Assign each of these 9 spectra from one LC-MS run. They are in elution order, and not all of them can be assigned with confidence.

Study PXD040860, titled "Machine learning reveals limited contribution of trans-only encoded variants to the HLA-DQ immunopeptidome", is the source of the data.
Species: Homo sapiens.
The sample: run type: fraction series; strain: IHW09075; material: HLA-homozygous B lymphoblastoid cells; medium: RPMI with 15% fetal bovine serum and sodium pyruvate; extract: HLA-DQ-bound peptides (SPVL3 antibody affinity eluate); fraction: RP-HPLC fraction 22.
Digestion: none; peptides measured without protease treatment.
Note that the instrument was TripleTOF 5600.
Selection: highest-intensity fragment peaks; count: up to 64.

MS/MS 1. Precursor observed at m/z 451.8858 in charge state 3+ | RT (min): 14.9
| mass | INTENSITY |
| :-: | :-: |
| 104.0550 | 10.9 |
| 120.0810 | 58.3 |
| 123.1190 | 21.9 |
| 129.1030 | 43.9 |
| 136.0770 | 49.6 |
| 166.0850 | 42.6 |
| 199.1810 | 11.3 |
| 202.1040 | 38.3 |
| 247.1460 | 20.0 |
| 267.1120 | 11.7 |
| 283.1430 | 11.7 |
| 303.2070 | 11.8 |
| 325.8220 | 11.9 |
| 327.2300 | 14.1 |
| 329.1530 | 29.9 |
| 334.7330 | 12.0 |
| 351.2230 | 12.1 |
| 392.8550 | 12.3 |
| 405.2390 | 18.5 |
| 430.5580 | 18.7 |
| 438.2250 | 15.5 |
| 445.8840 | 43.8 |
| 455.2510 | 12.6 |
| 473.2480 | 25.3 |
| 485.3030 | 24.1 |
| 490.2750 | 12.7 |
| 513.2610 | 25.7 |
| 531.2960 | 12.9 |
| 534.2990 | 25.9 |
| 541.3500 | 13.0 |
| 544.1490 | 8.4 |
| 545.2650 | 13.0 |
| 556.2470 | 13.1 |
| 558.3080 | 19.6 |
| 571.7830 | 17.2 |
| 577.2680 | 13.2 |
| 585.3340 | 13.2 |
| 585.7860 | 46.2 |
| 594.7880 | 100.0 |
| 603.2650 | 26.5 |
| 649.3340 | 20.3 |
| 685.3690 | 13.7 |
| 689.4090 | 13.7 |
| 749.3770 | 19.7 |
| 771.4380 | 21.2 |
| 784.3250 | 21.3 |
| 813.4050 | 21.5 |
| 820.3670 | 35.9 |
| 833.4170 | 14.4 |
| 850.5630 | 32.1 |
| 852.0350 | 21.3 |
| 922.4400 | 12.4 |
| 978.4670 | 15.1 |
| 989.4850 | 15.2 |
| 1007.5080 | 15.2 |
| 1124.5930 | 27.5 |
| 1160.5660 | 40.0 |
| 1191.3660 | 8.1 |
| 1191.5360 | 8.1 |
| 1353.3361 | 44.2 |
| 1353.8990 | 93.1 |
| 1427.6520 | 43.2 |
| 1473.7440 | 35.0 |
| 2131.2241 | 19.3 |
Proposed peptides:
1. KYLEDM[+15.9949]KTYF | probable
Monoisotopic mass: 1352.6322 Da
Explained intensity: 35%
Bonds covered: 5 of 9
Protein match: Serpin B10 (SERPINB10, P48595)
Protein positions: 125-134
Fragment ions: 104.0550 -> Imm-M, 120.0810 -> Imm-F, 136.0770 -> Imm-Y, 166.0850 -> y1, 329.1530 -> y2, 430.5580 -> prec-CH4SO³⁺, 445.8840 -> prec-H2O³⁺, 513.2610 -> b8²⁺, 534.2990 -> b4, 558.3080 -> y4, 585.7860 -> b9-H2O²⁺, 594.7880 -> b9²⁺, 649.3340 -> b5, 820.3670 -> y6, 1007.5080 -> b8-H2O

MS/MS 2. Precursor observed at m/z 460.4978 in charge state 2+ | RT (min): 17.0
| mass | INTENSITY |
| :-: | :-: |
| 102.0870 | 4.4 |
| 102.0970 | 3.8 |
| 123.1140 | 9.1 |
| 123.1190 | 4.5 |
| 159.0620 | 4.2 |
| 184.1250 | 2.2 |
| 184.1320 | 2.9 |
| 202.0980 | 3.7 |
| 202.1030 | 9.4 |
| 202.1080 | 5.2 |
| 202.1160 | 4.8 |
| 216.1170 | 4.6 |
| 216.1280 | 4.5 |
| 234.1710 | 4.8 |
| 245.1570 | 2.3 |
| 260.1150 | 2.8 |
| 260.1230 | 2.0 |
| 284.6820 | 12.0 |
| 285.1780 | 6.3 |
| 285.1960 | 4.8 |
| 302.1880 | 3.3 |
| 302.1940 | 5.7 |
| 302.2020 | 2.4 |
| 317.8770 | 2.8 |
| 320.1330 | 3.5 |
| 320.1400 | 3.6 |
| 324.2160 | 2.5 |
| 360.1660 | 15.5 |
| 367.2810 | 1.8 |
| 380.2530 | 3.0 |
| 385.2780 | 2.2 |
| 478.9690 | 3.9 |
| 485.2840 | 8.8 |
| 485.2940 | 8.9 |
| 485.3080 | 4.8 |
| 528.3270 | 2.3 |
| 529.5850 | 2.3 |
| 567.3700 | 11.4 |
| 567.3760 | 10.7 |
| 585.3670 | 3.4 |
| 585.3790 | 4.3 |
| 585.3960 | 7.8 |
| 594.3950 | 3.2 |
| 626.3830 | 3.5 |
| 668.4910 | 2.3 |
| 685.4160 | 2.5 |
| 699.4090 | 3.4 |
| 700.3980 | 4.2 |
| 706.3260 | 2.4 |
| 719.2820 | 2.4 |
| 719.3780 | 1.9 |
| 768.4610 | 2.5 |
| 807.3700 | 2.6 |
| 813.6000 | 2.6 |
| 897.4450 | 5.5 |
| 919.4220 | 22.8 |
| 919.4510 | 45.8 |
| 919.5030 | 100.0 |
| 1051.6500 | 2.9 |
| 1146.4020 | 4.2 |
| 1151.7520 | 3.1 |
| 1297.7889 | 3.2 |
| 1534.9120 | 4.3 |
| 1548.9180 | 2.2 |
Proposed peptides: not identified

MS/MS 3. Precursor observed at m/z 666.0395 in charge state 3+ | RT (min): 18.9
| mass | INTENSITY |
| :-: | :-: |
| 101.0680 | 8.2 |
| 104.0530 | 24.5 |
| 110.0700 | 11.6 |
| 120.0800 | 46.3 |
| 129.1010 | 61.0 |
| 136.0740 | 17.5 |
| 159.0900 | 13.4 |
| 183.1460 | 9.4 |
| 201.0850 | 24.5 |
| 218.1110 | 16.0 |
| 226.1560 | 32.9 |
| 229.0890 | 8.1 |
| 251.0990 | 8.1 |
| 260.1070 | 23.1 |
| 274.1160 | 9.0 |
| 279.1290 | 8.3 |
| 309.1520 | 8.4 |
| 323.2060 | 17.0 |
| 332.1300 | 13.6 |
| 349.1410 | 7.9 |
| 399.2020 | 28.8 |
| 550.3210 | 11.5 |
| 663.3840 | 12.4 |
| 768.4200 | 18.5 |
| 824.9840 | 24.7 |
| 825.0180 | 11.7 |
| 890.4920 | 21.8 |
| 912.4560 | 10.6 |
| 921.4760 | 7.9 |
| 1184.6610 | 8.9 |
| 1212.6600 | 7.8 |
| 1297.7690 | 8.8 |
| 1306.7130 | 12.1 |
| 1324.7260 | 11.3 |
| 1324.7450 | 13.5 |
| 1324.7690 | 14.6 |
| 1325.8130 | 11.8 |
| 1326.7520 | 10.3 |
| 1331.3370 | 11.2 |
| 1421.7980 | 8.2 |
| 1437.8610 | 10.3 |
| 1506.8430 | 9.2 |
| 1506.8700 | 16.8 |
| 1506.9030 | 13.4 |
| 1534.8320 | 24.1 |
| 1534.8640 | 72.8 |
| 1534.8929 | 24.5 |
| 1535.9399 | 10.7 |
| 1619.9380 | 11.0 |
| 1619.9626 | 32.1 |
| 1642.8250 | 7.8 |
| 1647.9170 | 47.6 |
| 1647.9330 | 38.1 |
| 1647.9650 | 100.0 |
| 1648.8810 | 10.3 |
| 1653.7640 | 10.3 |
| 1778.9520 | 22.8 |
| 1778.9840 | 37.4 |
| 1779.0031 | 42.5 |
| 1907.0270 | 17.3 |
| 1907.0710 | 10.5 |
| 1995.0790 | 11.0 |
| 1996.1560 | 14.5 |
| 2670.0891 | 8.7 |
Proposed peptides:
1. PPKPVSKMRMATPLLMQA | probable
Monoisotopic mass: 1995.0832 Da
Explained intensity: 27%
Bonds covered: 7 of 17
Protein match: HLA class II histocompatibility antigen gamma chain (CD74, P04233)
Protein positions: 100-117
Fragment ions: 101.0680 -> Imm-Q, 104.0530 -> Imm-M, 201.0850 -> y2-NH3, 218.1110 -> y2, 323.2060 -> b3, 332.1300 -> y3-NH3, 349.1410 -> y3, 1306.7130 -> b12-H2O, 1324.7260 -> b12, 1421.7980 -> b13, 1506.8430 -> a14, 1534.8640 -> b14, 1619.9380 -> a15, 1647.9330 -> b15, 1778.9840 -> b16, 1907.0270 -> b17

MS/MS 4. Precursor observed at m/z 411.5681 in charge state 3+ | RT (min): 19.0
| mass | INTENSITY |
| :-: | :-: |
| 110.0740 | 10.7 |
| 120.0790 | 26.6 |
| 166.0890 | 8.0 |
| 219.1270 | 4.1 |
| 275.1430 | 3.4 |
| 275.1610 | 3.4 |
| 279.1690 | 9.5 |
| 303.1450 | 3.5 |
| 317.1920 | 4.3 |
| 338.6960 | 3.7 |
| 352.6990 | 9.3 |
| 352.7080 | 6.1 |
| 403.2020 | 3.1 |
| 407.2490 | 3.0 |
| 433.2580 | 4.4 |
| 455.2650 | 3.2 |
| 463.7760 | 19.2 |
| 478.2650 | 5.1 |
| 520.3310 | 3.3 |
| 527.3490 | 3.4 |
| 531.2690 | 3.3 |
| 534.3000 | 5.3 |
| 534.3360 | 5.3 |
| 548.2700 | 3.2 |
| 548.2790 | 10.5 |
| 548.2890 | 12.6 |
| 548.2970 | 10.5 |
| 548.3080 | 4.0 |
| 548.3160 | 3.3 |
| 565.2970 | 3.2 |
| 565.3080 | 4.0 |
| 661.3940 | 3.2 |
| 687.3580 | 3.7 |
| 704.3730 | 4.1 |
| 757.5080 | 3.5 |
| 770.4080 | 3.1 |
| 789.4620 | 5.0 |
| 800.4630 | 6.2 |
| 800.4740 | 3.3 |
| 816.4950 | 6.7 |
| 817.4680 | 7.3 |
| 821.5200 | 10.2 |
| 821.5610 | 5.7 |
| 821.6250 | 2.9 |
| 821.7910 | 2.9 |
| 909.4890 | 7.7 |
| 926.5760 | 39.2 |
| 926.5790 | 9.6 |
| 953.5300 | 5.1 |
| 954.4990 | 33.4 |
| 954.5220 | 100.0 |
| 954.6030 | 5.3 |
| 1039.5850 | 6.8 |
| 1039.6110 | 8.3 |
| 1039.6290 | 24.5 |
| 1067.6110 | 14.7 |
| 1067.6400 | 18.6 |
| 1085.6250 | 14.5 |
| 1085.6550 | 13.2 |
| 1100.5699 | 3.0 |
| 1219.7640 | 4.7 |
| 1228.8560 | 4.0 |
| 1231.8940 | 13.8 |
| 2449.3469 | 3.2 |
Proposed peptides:
1. RYIDRIHIF | probable
Monoisotopic mass: 1231.6826 Da
Explained intensity: 41%
Bonds covered: 6 of 8
Protein match: Pre-mRNA-processing-splicing factor 8 (PRPF8, Q6P2Q9)
Protein positions: 1090-1098
Fragment ions: 110.0740 -> Imm-H, 120.0790 -> Imm-F, 166.0890 -> y1, 279.1690 -> y2, 303.1450 -> b2-NH3, 352.6990 -> b5²⁺, 407.2490 -> RIH internal, 433.2580 -> b3, 520.3310 -> RIHI internal, 531.2690 -> b4-NH3, 534.3000 -> b8²⁺, 548.2790 -> b4, 687.3580 -> b5-NH3, 704.3730 -> b5, 789.4620 -> a6, 800.4630 -> y6, 817.4680 -> b6, 954.5220 -> b7, 1039.6110 -> a8, 1067.6110 -> b8

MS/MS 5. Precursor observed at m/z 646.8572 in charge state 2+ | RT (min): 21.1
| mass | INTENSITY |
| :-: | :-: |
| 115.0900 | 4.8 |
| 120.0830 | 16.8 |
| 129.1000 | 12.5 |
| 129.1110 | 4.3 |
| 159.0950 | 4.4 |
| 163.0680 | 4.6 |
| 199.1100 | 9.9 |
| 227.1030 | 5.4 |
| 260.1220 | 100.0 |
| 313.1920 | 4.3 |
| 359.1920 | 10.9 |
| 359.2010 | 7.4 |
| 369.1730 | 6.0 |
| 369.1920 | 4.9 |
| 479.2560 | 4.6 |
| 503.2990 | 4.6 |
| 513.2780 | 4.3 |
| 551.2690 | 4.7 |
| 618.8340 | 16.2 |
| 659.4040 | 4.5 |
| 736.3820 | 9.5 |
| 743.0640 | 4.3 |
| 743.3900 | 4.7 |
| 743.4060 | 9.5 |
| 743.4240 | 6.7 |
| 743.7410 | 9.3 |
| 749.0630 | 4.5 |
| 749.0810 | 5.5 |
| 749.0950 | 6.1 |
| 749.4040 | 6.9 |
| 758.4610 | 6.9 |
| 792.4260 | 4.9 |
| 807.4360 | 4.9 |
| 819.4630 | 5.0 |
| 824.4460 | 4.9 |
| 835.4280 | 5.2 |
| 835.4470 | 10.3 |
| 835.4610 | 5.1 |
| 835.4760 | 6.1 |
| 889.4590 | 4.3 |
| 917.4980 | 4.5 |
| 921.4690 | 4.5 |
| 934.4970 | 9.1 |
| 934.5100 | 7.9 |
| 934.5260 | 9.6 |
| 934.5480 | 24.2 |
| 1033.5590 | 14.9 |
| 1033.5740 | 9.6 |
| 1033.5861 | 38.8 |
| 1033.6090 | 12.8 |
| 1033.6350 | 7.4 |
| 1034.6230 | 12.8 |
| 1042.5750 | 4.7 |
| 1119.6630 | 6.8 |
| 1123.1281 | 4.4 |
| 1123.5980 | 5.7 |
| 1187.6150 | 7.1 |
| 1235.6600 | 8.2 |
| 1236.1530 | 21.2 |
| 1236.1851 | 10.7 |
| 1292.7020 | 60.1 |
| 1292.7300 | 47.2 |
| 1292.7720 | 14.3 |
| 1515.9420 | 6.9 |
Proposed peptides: unknown

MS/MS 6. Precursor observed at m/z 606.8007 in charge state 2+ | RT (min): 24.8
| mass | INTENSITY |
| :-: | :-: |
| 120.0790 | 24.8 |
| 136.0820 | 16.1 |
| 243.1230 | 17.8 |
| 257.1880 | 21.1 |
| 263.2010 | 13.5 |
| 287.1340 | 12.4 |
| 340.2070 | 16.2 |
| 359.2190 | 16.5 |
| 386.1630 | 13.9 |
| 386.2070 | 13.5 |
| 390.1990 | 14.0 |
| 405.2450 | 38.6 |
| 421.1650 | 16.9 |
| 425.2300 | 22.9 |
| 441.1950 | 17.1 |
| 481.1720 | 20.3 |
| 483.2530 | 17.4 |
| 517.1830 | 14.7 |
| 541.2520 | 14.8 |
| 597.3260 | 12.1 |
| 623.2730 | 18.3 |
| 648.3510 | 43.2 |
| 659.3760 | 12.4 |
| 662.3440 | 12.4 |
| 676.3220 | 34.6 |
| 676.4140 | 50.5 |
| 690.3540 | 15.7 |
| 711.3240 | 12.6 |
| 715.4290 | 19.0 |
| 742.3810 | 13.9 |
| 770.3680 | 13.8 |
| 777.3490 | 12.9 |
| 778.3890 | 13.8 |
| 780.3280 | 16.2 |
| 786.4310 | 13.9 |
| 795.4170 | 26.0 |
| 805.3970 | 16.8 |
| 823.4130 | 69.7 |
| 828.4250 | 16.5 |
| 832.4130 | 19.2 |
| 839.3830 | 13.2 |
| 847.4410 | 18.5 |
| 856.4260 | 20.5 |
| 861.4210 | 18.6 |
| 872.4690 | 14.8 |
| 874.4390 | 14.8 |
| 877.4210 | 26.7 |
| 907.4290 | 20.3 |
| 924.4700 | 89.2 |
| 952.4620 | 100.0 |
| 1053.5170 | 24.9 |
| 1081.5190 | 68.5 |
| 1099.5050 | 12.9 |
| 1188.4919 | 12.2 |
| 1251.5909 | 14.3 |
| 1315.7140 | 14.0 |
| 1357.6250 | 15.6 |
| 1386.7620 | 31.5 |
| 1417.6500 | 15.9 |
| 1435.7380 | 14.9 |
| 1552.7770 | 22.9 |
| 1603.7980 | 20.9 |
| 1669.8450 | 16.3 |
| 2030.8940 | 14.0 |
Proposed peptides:
1. RYLNEFEEL | likely
Fragment ions: 120.0790 -> Imm-F, 390.1990 -> y3, 405.2450 -> a3, 541.2520 -> b8²⁺, 648.3510 -> a5, 676.3220 -> b5, 780.3280 -> y6, 795.4170 -> a6, 805.3970 -> b6-H2O, 823.4130 -> b6, 924.4700 -> a7, 952.4620 -> b7, 1053.5170 -> a8, 1081.5190 -> b8

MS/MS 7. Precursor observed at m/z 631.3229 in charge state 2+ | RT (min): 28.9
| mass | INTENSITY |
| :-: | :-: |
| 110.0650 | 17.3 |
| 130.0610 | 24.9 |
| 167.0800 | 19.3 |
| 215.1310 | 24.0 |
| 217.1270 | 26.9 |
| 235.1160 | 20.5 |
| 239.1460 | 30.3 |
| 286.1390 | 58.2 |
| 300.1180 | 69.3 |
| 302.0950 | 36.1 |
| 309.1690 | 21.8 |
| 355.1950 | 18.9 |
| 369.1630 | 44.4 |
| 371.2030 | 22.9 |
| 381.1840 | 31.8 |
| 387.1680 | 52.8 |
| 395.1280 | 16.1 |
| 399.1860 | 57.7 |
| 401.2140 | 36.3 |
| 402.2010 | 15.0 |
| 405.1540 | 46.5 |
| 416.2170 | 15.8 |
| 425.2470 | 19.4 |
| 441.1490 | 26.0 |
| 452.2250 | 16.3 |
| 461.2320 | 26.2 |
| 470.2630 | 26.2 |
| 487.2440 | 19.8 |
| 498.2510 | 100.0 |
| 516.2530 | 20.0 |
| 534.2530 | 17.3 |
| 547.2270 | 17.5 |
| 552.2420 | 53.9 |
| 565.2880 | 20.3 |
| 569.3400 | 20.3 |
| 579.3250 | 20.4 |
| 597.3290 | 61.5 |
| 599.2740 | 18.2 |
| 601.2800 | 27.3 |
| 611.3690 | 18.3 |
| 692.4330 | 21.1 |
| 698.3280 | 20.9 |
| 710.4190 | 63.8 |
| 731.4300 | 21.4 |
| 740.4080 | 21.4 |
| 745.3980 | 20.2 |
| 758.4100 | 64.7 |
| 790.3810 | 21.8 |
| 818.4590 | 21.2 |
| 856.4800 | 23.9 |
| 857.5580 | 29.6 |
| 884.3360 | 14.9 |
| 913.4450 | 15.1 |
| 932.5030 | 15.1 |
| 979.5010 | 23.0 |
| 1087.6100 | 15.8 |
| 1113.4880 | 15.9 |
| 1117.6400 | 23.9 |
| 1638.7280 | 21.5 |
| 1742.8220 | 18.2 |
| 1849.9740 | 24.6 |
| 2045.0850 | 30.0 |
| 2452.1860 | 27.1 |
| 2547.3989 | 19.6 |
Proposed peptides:
1. VPSDVVIFPSSD | probable
Monoisotopic mass: 1260.6238 Da
Explained intensity: 29%
Bonds covered: 5 of 11
Protein match: Lysosomal alpha-mannosidase (MAN2B1, O00754)
Protein positions: 545-556
Fragment ions: 300.1180 -> PSD internal, 381.1840 -> b4-H2O, 399.1860 -> b4, 405.1540 -> y4, 470.2630 -> a5, 498.2510 -> b5, 552.2420 -> y5, 579.3250 -> b6-H2O, 597.3290 -> b6, 710.4190 -> b7

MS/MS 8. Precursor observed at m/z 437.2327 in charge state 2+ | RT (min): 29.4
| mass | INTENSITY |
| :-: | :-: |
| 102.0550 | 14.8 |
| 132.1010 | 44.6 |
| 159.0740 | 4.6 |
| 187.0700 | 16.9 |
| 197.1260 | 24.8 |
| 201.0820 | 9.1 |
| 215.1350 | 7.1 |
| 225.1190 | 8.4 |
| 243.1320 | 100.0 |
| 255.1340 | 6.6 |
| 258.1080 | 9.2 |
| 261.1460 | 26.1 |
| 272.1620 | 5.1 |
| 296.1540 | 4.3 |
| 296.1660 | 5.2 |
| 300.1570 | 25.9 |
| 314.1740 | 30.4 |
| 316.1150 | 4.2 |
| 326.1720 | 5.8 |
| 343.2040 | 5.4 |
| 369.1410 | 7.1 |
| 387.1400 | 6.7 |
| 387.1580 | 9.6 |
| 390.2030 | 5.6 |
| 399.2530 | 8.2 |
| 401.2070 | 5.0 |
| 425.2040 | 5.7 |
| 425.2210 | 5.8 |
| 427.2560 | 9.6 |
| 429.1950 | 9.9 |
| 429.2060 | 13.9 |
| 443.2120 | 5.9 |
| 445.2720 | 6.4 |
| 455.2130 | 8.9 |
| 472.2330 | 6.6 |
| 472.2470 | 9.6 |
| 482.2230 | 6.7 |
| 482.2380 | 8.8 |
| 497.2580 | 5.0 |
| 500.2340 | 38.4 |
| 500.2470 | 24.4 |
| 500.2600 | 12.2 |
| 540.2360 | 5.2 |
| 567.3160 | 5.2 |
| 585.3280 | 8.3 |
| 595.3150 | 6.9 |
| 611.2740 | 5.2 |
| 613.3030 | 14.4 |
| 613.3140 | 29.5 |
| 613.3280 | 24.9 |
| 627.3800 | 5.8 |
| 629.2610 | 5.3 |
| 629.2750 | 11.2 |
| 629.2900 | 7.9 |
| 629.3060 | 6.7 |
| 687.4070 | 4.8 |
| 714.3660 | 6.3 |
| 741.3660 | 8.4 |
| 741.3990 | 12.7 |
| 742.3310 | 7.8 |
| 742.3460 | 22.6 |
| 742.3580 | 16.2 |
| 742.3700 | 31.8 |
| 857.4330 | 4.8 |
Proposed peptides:
1. GEIEAIEL | probable
Monoisotopic mass: 872.4491 Da
Explained intensity: 53%
Bonds covered: 6 of 7
Protein match: Heterogeneous nuclear ribonucleoprotein A/B (HNRNPAB, Q99729)
Protein positions: 178-185
Fragment ions: 102.0550 -> Imm-E, 132.1010 -> y1, 159.0740 -> a2, 187.0700 -> b2, 201.0820 -> EA internal, 243.1320 -> y2-H2O, 261.1460 -> y2, 272.1620 -> a3, 296.1540 -> IEA-H2O internal, 300.1570 -> b3, 314.1740 -> IEA internal, 401.2070 -> a4, 427.2560 -> y4-H2O, 429.1950 -> b4, 443.2120 -> EIEA internal, 445.2720 -> y4, 472.2330 -> a5, 482.2230 -> b5-H2O, 500.2340 -> b5, 585.3280 -> a6, 595.3150 -> b6-H2O, 613.3140 -> b6, 687.4070 -> y6, 714.3660 -> a7, 742.3580 -> b7

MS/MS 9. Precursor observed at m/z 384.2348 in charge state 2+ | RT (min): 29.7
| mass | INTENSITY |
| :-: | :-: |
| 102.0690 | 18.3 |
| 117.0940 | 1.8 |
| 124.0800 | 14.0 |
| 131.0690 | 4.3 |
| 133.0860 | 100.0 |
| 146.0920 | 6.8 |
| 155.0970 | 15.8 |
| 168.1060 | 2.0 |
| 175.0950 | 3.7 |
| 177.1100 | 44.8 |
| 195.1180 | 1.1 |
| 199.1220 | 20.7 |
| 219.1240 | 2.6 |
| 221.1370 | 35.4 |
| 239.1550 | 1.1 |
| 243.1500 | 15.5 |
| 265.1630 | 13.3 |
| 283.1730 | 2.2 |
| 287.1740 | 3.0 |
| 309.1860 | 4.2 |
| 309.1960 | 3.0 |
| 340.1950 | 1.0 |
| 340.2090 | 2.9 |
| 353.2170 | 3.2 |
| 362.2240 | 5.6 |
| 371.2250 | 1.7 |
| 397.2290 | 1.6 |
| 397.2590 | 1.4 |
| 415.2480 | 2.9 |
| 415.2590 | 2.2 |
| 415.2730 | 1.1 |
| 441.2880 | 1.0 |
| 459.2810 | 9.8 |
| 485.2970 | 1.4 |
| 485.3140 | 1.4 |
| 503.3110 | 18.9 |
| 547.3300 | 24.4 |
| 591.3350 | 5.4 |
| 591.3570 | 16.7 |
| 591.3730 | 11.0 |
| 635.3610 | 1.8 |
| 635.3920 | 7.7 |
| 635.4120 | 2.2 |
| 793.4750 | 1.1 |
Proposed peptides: unassigned